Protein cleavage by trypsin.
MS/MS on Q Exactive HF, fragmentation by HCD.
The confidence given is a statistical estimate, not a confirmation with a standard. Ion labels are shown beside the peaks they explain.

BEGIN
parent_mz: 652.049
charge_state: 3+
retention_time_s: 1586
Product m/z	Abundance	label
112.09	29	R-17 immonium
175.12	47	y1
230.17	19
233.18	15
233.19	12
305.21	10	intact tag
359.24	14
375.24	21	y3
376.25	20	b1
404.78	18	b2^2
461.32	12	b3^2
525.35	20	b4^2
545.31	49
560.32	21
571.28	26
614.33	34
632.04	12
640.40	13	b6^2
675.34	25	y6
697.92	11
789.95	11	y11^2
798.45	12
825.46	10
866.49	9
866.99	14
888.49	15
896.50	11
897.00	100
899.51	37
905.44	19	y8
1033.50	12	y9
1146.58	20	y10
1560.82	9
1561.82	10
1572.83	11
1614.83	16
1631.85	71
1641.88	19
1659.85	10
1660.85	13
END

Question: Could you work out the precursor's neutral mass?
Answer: The neutral mass is 1953.125 Da, from (m/z − 1.00728) × 3.

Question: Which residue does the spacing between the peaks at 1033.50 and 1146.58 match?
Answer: Between the peaks lies a gap of 113.08, matching leucine or isoleucine (L/I), for which the residue mass is 113.08.

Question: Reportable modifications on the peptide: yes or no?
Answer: Yes (a TMTpro tag on the N-terminus and a TMTpro tag on K2).

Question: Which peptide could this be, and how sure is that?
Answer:
1. (tmtpro)-AK(tmtpro)LQTENGELSR (prob. 0.99)

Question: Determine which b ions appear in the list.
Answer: b1, b2, b3, b4 and b6.